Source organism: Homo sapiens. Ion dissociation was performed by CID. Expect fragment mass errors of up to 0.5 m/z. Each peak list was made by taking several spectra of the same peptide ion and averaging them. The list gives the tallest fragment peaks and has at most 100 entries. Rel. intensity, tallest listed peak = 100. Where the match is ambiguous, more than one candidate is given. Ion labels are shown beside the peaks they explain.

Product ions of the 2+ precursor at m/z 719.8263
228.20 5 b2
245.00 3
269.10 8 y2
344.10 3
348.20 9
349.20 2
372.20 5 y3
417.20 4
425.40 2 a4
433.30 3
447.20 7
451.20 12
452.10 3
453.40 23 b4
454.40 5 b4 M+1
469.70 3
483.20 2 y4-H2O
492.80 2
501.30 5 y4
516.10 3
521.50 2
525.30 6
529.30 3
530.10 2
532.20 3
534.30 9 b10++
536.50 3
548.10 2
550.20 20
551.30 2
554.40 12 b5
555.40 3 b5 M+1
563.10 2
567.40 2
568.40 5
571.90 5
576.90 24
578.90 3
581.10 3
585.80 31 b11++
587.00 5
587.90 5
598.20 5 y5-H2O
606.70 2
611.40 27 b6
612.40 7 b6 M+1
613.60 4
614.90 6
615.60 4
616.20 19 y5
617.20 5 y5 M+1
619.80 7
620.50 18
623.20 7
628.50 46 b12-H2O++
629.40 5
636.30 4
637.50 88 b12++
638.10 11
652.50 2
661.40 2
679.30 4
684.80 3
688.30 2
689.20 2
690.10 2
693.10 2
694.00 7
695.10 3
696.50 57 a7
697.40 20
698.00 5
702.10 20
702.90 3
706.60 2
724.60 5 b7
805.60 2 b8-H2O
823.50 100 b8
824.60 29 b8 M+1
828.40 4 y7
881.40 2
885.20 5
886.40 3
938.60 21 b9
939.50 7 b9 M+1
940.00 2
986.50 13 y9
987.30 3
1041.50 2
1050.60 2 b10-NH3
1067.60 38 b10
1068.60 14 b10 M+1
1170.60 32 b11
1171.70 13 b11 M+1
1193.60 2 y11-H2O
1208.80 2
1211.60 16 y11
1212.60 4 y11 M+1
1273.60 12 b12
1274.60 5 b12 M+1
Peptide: RAPQTGIVDECCF (near certain, 99%)
Modified residues: none; Monoisotopic mass: 1437.6381 Da; Backbone bonds with an ion: 10 of 12; From protein: Insulin-like growth factor 1 (IGF1, P05019); Residues: 85-97; Order not shown by the fragments: R1-A2, P3-Q4